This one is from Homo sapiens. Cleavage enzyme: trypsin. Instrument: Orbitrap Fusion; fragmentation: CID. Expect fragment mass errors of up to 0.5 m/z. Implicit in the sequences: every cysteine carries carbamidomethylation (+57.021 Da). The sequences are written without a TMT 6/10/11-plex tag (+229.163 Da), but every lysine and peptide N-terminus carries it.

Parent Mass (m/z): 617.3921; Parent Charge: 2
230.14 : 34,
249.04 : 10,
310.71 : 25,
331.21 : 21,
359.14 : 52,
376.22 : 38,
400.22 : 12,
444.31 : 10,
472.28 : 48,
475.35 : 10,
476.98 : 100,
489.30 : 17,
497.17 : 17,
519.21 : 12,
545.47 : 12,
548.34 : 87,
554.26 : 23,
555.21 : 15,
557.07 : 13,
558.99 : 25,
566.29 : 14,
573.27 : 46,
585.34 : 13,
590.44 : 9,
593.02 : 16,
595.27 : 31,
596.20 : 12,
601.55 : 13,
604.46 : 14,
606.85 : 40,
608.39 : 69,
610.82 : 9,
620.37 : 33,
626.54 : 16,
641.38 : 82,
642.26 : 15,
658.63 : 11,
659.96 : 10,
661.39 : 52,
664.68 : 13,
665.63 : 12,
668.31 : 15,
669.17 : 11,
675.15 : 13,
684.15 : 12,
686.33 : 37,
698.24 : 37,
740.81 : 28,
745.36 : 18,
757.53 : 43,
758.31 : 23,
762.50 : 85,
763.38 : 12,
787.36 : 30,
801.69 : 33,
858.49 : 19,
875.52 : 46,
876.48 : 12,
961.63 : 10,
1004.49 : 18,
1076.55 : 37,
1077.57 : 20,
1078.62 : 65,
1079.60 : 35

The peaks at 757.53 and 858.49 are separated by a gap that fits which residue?
For a gap of 100.96, the match is threonine (T), with residue mass 101.05.

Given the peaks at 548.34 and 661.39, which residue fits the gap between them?
Here the gap is 113.05, a match for leucine or isoleucine (L/I) with its residue mass of 113.08.

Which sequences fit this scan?
* ELTIATK 0.99

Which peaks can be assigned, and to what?
331.21	a1
359.14	b1
376.22	y1
444.31	a2
472.28	b2
548.34	y3
573.27	b3
608.39	precursor-H2O++
661.39	y4
668.31	b4-H2O
686.33	b4
757.53	b5
762.50	y5
763.38	y5 M+1
858.49	b6
875.52	y6
876.48	y6 M+1

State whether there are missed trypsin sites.
No missed cleavages.

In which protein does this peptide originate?
Brefeldin A-inhibited guanine nucleotide-exchange protein 2 (ARFGEF2, Q9Y6D5), residues 834 to 840.